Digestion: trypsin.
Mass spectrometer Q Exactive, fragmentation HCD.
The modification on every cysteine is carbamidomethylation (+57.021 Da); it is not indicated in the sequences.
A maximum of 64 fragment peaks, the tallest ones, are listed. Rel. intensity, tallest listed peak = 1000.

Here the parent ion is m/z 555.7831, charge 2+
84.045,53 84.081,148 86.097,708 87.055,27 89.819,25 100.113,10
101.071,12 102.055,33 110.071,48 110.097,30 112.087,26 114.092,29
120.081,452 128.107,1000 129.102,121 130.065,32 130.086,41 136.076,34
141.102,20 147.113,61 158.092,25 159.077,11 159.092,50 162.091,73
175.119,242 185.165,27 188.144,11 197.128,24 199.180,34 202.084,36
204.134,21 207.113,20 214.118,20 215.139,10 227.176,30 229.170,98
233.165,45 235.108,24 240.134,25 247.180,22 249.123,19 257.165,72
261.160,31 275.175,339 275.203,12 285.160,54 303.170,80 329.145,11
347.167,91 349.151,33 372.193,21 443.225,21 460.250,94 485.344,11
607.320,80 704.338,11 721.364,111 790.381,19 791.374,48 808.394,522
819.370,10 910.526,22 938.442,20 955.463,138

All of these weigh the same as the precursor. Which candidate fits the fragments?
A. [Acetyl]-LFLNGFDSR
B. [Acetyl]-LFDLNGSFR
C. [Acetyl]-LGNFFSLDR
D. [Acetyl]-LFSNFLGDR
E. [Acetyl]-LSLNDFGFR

D ([Acetyl]-LFSNFLGDR).

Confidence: 85%
What each peak is: a1 at 128.11; L/I immonium at 86.10; y7 at 808.39; F immonium at 120.08; a2 at 275.18; y1 at 175.12; y8 at 955.46; y6 at 721.36; y4 at 460.25; y3 at 347.17; b2 at 303.17; y5 at 607.32; b2-H2O at 285.16; y7-NH3 at 791.37; internal FL-CO at 233.17; internal SN at 202.08; internal FSN at 349.15; internal FL at 261.16; N immonium at 87.06; R-NH3 immonium at 112.09; y1-NH3 at 158.09; internal FS at 235.11; b3-H2O at 372.19; y4-NH3 at 443.23; y8-NH3 at 938.44; internal FS-CO at 207.11; y7-H2O at 790.38; y6-NH3 at 704.34